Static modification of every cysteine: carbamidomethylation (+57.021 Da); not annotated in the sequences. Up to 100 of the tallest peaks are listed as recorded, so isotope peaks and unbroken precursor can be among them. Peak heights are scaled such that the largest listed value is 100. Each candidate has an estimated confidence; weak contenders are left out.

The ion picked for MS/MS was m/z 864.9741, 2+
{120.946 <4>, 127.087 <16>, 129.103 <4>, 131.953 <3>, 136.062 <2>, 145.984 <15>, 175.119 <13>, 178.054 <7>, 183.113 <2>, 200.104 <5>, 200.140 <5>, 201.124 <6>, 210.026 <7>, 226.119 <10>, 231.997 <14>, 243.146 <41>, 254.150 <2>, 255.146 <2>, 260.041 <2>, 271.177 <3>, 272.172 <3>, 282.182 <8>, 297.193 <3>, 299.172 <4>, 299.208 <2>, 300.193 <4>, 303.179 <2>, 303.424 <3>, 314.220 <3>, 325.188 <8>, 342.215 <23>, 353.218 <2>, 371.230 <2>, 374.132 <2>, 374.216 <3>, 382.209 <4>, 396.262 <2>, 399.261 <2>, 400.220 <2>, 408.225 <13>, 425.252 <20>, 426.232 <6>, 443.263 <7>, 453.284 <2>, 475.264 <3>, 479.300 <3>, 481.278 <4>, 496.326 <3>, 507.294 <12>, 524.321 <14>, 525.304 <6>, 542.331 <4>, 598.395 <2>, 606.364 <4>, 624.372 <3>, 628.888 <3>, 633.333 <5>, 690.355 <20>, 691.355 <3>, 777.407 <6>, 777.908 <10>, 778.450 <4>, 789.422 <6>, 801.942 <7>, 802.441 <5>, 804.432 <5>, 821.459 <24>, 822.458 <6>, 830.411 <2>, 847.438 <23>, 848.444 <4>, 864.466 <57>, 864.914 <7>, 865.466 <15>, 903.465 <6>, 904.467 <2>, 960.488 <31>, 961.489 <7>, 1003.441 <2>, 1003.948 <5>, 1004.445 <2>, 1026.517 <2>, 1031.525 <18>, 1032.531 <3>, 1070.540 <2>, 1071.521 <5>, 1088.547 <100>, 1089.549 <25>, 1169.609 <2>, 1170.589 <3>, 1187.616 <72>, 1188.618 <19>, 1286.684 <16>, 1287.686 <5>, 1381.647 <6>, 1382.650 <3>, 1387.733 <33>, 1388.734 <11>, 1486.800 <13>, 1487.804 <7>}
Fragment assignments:
175.119	y(1) +R
303.179	y(2) +Q
374.216	y(3) +A
475.264	y(4) +T
633.333	y(6) +GT
690.355	y(7) +G
789.422	y(8) +V
903.465	y(9) +N
960.488	y(10) +G
1031.525	y(11) +A
1088.547	y(12) +G
1187.616	y(13) +V
1286.684	y(14) +V
1387.733	y(15) +T
1486.800	y(16) +V
243.146	b(2) +AK[+43.0058]
342.215	b(3) +V
443.263	b(4) +T
542.331	b(5) +V
1070.540	y(12)-H2O
1071.521	y(12)-NH3
1169.609	y(13)-H2O
1170.589	y(13)-NH3
226.119	b(2)-NH3
325.188	b(3)-NH3
425.252	b(4)-H2O
426.232	b(4)-NH3
524.321	b(5)-H2O
525.304	b(5)-NH3
624.372	b(6)-NH3
314.220	a(3)
183.113	internal-VT-H2O
200.104	internal-AQ
201.124	internal-VT
271.177	internal-K[+43.0058]V
282.182	internal-VTV-H2O
300.193	internal-VTV
399.261	internal-VTVV
691.355	y(7) isotope
904.467	y(9) isotope
961.489	y(10) isotope
1032.531	y(11) isotope
1089.549	y(12) isotope
1188.618	y(13) isotope
1287.686	y(14) isotope
1388.734	y(15) isotope
1487.804	y(16) isotope
Ranked matches:
1. AK[+43.0058]VTVVGAGNVGGTTAQR: 85%
2. [+43.0058]-AKVTVVGAGNVGGTTAQR: 5%
Calculated monoisotopic mass: 1727.9278 Da | Mass error: +3.4 ppm | Cleavages seen: 15 of 17 | Taxon: Candidatus Nitrospira | Residues the ladder does not order: A1-K2, G13-T14

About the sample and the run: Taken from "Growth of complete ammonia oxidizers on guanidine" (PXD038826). The sample is from Candidatus Nitrospira inopinata. Proteins were cut into peptides with trypsin. Instrument: Q Exactive HF (fragmentation by HCD).